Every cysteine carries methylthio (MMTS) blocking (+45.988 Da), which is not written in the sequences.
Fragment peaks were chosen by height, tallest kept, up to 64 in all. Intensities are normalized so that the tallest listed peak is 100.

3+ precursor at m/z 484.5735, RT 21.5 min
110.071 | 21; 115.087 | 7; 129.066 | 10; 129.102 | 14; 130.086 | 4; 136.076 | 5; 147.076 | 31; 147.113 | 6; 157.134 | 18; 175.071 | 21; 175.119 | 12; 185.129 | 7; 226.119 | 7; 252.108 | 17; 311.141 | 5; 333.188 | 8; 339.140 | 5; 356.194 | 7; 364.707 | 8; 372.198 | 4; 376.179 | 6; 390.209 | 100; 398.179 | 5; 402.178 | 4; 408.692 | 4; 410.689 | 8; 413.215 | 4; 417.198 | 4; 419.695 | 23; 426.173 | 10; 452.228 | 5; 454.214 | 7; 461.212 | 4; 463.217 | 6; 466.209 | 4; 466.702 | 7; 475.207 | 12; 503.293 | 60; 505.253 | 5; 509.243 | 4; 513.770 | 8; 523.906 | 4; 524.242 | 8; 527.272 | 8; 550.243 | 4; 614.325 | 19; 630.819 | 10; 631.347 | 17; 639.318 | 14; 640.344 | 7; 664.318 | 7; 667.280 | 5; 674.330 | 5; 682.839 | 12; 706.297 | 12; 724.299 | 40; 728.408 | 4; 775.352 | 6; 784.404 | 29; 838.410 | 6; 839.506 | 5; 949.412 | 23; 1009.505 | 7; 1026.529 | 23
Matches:
1) SSGGHPGSGPQLGTGR, 99%
Precursor error: +5.1 ppm
Intensity explained: 70%
Bonds covered: 10 of 15
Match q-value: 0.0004
Source protein: PDZ domain-containing protein GIPC1 (Gipc1, Q9Z254)
Measured neutral mass: 1450.699 Da
Residues whose order the peaks leave open: G3-H5, P6-S8, T14-G15
Assignments: 110.071 H immonium, 147.076 a2, 175.071 b2, 175.119 y1, 226.119 internal PQ, 252.108 internal GGH, 333.188 y3, 339.140 internal SGGH, 356.194 y7-NH3++, 364.707 y7++, 372.198 y4-H2O, 390.209 y4, 398.179 a5, 402.178 b10-H2O++, 426.173 b5, 466.209 b11-H2O++, 466.702 b11-NH3++, 475.207 b11++, 503.293 y5, 505.253 y11-NH3++, 513.770 y11++, 524.242 internal PGSGPQ, 614.325 y6-NH3, 631.347 y6, 639.318 y14++, 667.280 b8, 674.330 y15-NH3++, 682.839 y15++, 706.297 b9-H2O, 724.299 b9, 728.408 y7, 949.412 b11, 1009.505 y11-NH3, 1026.529 y11

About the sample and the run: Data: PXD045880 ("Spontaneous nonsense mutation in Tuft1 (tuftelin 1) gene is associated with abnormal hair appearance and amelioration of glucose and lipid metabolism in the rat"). The sample was prepared from Rattus norvegicus. Sample details: strain: BXH6 recombinant inbred; material: liver; genotype: Tuft1 nonsense mutant. Digestion of the proteins employed trypsin. The fragmentation method was HCD, and the measurements were made on Orbitrap Exploris 480.